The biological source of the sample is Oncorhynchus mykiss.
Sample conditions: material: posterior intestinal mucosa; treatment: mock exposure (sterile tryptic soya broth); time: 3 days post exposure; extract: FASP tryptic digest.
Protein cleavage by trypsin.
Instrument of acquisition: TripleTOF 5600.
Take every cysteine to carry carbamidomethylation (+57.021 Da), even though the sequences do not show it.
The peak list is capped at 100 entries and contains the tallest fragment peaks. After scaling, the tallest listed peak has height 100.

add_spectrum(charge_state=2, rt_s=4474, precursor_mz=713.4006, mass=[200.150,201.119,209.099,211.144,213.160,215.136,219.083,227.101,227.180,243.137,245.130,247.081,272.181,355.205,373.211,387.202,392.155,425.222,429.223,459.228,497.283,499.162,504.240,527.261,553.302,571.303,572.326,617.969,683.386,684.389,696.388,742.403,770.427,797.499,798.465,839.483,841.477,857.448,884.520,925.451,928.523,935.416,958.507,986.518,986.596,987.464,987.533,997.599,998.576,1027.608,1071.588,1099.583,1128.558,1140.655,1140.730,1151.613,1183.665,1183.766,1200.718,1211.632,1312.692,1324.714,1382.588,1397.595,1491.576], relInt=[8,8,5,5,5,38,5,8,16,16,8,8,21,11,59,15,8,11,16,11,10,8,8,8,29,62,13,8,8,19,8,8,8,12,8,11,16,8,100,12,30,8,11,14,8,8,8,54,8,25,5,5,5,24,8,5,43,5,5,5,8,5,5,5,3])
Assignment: LEWLSLLPTPEK
Assignment confidence: very strong, 99%
Matched intensity: 49%
Cleavages seen: 7 of 11
Residues whose order the peaks leave open: S5-L6, P8-T9, P10-K12
Annotated peaks:
373.211 → y(3)
571.303 → y(5)
684.389 → y(6)
884.520 → y(8)
997.599 → y(9)
1183.665 → y(10)
1312.692 → y(11)
243.137 → b(2)
742.403 → b(6)
553.302 → y(5)-18
215.136 → a(2)
211.144 → int. LP
227.101 → int. PE
387.202 → int. WLS